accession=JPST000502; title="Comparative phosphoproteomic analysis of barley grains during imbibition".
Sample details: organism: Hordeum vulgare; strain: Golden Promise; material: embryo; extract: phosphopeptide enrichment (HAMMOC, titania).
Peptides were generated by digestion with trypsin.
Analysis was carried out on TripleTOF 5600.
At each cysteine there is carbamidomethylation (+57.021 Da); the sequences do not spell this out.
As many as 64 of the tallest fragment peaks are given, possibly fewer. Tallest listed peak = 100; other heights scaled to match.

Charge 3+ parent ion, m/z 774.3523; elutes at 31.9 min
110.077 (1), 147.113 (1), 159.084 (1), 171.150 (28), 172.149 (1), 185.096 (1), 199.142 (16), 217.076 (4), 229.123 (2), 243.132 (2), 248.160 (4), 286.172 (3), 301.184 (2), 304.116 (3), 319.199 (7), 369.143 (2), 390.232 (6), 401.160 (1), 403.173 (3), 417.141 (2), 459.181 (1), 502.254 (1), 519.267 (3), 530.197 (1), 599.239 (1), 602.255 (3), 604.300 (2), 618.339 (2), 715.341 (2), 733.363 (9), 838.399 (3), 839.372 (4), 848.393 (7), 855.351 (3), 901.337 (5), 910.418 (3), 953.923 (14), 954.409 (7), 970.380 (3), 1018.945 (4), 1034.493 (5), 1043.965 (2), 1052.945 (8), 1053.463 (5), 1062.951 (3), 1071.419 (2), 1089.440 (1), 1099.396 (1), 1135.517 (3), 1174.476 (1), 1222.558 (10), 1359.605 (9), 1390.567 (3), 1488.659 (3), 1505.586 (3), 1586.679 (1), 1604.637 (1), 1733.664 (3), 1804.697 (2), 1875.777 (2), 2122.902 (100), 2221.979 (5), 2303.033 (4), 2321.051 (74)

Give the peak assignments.
147.11 y1 | 171.15 a2 | 199.14 b2 | 248.16 y2 | 286.17 b3 | 301.18 y3-H2O | 319.20 y3 | 390.23 y4 | 417.14 WDD internal | 502.25 b5 | 519.27 y5 | 618.34 y6 | 733.36 y7 | 848.39 y8 | 910.42 y16^2 | 953.92 y17^2 | 1034.49 y9 | 1052.95 y19-H2O^2 | 1053.46 y19-NH3^2 | 1135.52 y10 | 1222.56 y11 | 1359.61 y12 | 1488.66 y13 | 2122.90 y19 | 2221.98 y20 | 2321.05 p

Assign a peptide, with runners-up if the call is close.
VVSESTTEEHSTWDDVEAATK, probability 0.99